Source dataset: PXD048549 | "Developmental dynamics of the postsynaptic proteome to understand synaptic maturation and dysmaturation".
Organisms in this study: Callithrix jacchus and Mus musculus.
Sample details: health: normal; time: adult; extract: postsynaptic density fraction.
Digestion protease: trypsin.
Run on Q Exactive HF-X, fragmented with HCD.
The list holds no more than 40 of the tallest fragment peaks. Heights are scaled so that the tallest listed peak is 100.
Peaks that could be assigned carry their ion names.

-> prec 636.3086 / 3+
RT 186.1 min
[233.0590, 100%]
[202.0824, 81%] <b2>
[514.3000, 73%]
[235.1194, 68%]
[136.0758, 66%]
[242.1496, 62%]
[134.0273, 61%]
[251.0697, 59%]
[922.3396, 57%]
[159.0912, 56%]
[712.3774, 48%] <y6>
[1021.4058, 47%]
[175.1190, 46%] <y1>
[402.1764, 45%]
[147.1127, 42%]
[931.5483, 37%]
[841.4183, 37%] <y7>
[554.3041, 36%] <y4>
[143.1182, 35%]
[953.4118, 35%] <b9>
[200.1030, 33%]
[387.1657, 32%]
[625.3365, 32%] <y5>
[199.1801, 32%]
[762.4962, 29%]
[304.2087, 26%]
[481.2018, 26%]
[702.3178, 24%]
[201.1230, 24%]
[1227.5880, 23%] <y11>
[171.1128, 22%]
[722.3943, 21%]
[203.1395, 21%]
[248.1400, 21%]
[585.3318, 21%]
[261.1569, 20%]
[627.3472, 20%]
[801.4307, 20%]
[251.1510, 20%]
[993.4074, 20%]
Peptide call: SNMPHLSADIESAHIER
Confidence: secure, 99%
Modifications: none | Monoisotopic mass: 1905.9003 Da | Mass error: +1.9 ppm | Intensity explained: 21% | Bond coverage: 8 of 16 | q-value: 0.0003